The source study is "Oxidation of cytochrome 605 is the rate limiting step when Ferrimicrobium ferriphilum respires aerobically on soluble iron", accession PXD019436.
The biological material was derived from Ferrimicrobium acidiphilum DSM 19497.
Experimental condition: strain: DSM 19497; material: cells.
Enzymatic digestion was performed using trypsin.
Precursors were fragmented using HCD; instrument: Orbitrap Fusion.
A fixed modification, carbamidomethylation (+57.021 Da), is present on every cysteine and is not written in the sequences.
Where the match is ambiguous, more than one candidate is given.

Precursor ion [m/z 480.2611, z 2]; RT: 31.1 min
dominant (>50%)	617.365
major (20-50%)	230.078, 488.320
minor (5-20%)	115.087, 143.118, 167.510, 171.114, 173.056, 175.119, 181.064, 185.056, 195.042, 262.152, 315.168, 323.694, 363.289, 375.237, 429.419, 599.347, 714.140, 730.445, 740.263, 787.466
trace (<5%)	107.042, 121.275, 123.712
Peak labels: {"y5": 617.365, "b3": 230.078, "y4": 488.320, "y6": 730.445, "y3": 375.237, "y2": 262.152, "y7": 787.466, "int(GI-CO)": 143.118, "y5-H2O": 599.347, "y1": 175.119, "b2": 173.056, "int(GI)": 171.114}
Peptide matches: {"DGGIELLSR": "confident"}
Modified residues: none
Formula: C40H70N12O15
Theoretical neutral mass: 958.5084 Da
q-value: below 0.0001
Organism: Ferrimicrobium acidiphilum
Observed mass: 958.508 Da